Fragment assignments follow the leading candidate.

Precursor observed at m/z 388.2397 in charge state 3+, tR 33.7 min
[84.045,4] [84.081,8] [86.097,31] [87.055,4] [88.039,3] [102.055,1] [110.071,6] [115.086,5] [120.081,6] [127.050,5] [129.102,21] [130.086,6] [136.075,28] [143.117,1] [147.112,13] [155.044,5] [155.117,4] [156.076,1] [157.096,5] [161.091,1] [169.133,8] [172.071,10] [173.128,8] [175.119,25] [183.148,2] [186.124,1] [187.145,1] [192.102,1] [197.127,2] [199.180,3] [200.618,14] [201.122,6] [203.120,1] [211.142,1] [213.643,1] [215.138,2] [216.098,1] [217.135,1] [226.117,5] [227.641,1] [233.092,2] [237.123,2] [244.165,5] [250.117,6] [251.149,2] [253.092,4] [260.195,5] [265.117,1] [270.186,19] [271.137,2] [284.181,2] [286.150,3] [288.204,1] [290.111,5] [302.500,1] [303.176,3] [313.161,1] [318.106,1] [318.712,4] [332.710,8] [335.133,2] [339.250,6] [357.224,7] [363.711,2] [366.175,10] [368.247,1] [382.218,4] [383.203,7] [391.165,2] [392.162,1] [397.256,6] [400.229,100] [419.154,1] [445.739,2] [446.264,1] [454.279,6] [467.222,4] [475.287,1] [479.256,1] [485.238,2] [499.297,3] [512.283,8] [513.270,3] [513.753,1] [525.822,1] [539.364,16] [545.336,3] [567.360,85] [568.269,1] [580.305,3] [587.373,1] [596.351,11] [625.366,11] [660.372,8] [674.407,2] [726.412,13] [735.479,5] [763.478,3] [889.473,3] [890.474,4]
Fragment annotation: 175.119 y1 +R, 303.176 y2 +Q, 400.229 y3 +P, 200.618 y3^2, 499.297 y4 +V, 596.351 y5 +P, 201.122 b2 +SL, 357.224 b3 +R, 454.279 b4 +P, 227.641 b4^2, 567.360 b5 +I, 284.181 b5^2, 332.710 b6^2 +P, 763.478 b7 +V, 286.150 y2-NH3, 382.218 y3-H2O, 383.203 y3-NH3, 173.128 a2, 539.364 a5, 169.133 int. PV-CO, 183.148 int. PI-CO, 197.127 int. PV, 211.142 int. PI, 226.117 int. PQ, 84.045 immonium Q-NH3, 86.097 immonium L/I
First choice: SLRPIPVPQR [99%]
Calculated mass: 1161.6982 Da; Intensity explained: 54%; Bonds covered: 8 of 9; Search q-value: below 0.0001; Protein match: Eukaryotic translation initiation factor 3 subunit H (100120190, A0A7M7LLN4); Organism: Nasonia vitripennis; Precursor neutral mass: 1161.697 Da
Probable second peptide in the scan: VGNYTLDHLK, 3+, precursor 387.21. Ions: 147.112 y1, 157.096 b2, 260.195 y2, 271.137 b3, 397.256 y3, 512.283 y4, 625.366 y5, 726.412 y6, 889.473 y7

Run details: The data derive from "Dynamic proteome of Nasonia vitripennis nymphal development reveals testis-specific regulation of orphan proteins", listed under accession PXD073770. Species of origin: Nasonia vitripennis. Proteins were cut into peptides with trypsin. Note that the instrument was Q Exactive HF.